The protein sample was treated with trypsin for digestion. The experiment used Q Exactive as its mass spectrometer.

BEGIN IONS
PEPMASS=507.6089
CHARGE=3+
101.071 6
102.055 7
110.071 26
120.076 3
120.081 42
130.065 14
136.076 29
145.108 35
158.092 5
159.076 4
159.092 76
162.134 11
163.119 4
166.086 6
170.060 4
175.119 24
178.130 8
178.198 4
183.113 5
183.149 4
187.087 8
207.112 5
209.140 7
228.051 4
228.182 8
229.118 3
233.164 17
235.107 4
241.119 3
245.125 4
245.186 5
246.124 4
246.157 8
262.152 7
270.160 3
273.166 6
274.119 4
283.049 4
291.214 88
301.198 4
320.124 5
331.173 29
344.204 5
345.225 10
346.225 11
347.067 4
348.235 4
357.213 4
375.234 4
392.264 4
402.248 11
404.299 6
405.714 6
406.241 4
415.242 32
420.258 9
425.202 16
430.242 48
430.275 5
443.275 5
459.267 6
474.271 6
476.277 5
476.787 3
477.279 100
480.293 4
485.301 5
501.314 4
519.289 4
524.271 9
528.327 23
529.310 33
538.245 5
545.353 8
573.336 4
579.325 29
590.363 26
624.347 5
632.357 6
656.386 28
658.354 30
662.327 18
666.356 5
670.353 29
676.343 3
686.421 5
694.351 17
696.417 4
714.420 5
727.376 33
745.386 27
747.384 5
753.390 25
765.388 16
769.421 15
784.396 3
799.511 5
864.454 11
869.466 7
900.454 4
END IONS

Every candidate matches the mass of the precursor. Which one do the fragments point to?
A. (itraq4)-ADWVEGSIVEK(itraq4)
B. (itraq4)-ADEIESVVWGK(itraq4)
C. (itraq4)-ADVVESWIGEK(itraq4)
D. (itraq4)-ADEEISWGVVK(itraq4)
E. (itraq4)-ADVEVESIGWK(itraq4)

C fits best. For the b and y ions, the match counts are 3 for A, 3 for B, 9 for C, 2 for D and 4 for E.

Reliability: 99%
Fragment annotation: 291.214 [y1], 420.258 [y2], 477.279 [y3], 590.363 [y4], 331.173 [b2], 430.242 [b3], 529.310 [b4], 658.354 [b5], 745.386 [b6], 459.267 [y3-H2O], 573.336 [y4-NH3], 727.376 [b6-H2O], 402.248 [a3], 501.314 [a4], 102.055 [immonium E], 159.092 [immonium W], 145.108 [cleaved tag]